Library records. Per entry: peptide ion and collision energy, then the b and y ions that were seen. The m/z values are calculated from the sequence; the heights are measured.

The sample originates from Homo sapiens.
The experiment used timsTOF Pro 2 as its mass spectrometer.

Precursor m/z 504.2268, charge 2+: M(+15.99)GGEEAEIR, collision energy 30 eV
```
> mz:262.086 ab:43 = b3
> mz:288.203 ab:38 = y2
> mz:391.128 ab:32 = b4
> mz:417.246 ab:44 = y3
> mz:488.283 ab:93 = y4
> mz:520.171 ab:20 = b5
> mz:591.208 ab:31 = b6
> mz:617.325 ab:77 = y5
> mz:720.250 ab:44 = b7
> mz:746.368 ab:92 = y6
> mz:803.389 ab:57 = y7
> mz:860.411 ab:100 = y8
```

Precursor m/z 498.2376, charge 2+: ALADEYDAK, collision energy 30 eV
```
> mz:333.177 ab:33 = y3
> mz:496.240 ab:33 = y4
> mz:625.283 ab:89 = y5
> mz:740.310 ab:100 = y6
> mz:778.325 ab:13 = b7
> mz:811.347 ab:80 = y7
> mz:924.431 ab:30 = y8
```

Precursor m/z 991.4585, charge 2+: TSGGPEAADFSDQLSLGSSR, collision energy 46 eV
```
> mz:406.204 ab:69 = y4
> mz:519.289 ab:38 = y5
> mz:606.321 ab:64 = y6
> mz:671.299 ab:88 = b8
> mz:786.326 ab:98 = b9
> mz:933.395 ab:40 = b10
> mz:1020.427 ab:71 = b11
> mz:1049.522 ab:61 = y10
> mz:1135.454 ab:56 = b12
> mz:1196.591 ab:47 = y11
> mz:1263.512 ab:100 = b13
> mz:1311.618 ab:58 = y12
> mz:1376.596 ab:82 = b14
> mz:1382.655 ab:63 = y13
> mz:1453.692 ab:48 = y14
```

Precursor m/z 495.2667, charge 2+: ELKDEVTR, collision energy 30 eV
```
> mz:276.167 ab:24 = y2
> mz:371.229 ab:22 = b3
> mz:375.235 ab:18 = y3
> mz:486.256 ab:67 = b4
> mz:504.278 ab:32 = y4
> mz:615.298 ab:8 = b5
> mz:619.305 ab:100 = y5
> mz:747.400 ab:21 = y6
> mz:815.415 ab:22 = b7
> mz:860.484 ab:29 = y7
```

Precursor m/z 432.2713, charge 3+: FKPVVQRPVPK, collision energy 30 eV
```
> mz:244.166 ab:100 = y2
> mz:412.261 ab:69 = y7++
> mz:461.795 ab:36 = y8++
> mz:510.322 ab:52 = y9++
> mz:596.388 ab:27 = y5
> mz:724.446 ab:87 = y6
> mz:823.515 ab:54 = y7
> mz:922.583 ab:31 = y8
> mz:1019.636 ab:31 = y9
> mz:1051.641 ab:29 = b9
```

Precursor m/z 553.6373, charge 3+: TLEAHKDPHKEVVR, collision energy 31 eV
```
> mz:215.139 ab:26 = b2
> mz:274.187 ab:29 = y2
> mz:384.230 ab:39 = y6++
> mz:432.756 ab:84 = y7++
> mz:490.270 ab:37 = y8++
> mz:502.298 ab:25 = y4
> mz:552.278 ab:33 = b5
> mz:554.317 ab:57 = y9++
> mz:622.847 ab:29 = y10++
> mz:630.393 ab:36 = y5
> mz:658.365 ab:69 = y11++
> mz:680.373 ab:26 = b6
> mz:722.886 ab:31 = y12++
> mz:767.452 ab:23 = y6
> mz:779.428 ab:40 = y13++
> mz:795.400 ab:100 = b7
> mz:864.505 ab:4 = y7
> mz:979.532 ab:42 = y8
> mz:1029.511 ab:14 = b9
> mz:1107.627 ab:47 = y9
```

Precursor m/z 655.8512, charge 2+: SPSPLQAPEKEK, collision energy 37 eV
```
> mz:276.155 ab:25 = y2
> mz:369.177 ab:34 = b4
> mz:404.250 ab:100 = y3
> mz:533.293 ab:27 = y4
> mz:778.409 ab:46 = b8
> mz:907.452 ab:43 = b9
> mz:1035.547 ab:6 = b10
> mz:1164.589 ab:27 = b11
```

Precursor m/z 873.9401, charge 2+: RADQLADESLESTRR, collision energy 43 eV
```
> mz:228.146 ab:25 = b2
> mz:343.172 ab:92 = b3
> mz:519.300 ab:88 = y4
> mz:655.352 ab:53 = b6
> mz:761.426 ab:75 = y6
> mz:770.379 ab:68 = b7
> mz:848.458 ab:67 = y7
> mz:977.501 ab:100 = y8
> mz:1092.528 ab:71 = y9
> mz:1228.580 ab:49 = b11
> mz:1404.708 ab:23 = y12
```

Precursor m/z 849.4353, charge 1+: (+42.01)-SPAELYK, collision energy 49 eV
```
> mz:227.103 ab:44 = b2
> mz:423.260 ab:47 = y3
> mz:427.182 ab:62 = b4
> mz:540.266 ab:100 = b5
> mz:623.340 ab:46 = y5
> mz:703.330 ab:57 = b6
```

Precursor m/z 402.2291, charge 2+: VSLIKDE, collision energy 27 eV
```
> mz:391.182 ab:71 = y3
> mz:504.266 ab:49 = y4
> mz:617.350 ab:100 = y5
> mz:656.398 ab:46 = b6
> mz:704.383 ab:40 = y6
```

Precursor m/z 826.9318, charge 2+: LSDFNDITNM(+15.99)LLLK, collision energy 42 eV
```
> mz:201.123 ab:81 = b2
> mz:260.197 ab:68 = y2
> mz:316.150 ab:39 = b3
> mz:373.281 ab:82 = y3
> mz:463.219 ab:83 = b4
> mz:486.365 ab:81 = y4
> mz:577.262 ab:42 = b5
> mz:692.289 ab:44 = b6
> mz:747.443 ab:72 = y6
> mz:805.373 ab:40 = b7
> mz:848.491 ab:31 = y7
> mz:906.420 ab:100 = b8
> mz:961.575 ab:53 = y8
> mz:1076.602 ab:47 = y9
> mz:1167.499 ab:25 = b10
> mz:1190.645 ab:53 = y10
> mz:1280.583 ab:66 = b11
> mz:1337.713 ab:54 = y11
> mz:1393.667 ab:23 = b12
> mz:1539.772 ab:40 = y13
```